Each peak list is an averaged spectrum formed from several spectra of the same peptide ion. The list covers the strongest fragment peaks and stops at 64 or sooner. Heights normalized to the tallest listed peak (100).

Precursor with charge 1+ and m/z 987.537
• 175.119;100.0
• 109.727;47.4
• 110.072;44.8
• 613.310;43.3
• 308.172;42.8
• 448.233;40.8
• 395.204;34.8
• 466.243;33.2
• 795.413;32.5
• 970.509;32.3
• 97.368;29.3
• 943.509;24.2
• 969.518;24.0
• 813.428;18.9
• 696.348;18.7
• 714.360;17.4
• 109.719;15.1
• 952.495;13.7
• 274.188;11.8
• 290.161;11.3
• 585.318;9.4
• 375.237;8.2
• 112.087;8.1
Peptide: GLHSAFTVR
Match probability: 0.99
Calculated mass: 986.5298 Da
Bonds covered: 6 of 8
Annotation:
• 175.119;100.0 = y1
• 109.727;47.4 = unknown
• 110.072;44.8 = immonium H
• 613.310;43.3 = b6
• 308.172;42.8 = b3
• 448.233;40.8 = b5-H2O
• 395.204;34.8 = b4
• 466.243;33.2 = b5
• 795.413;32.5 = b8-H2O
• 970.509;32.3 = precursor-NH3
• 97.368;29.3 = unknown
• 943.509;24.2 = unknown
• 969.518;24.0 = unknown
• 813.428;18.9 = b8
• 696.348;18.7 = b7-H2O
• 714.360;17.4 = b7
• 109.719;15.1 = unknown
• 952.495;13.7 = unknown
• 274.188;11.8 = y2
• 290.161;11.3 = unknown
• 585.318;9.4 = a6
• 375.237;8.2 = y3
• 112.087;8.1 = immonium R-NH3

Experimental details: Species: Escherichia coli. Note that fragmentation was by HCD.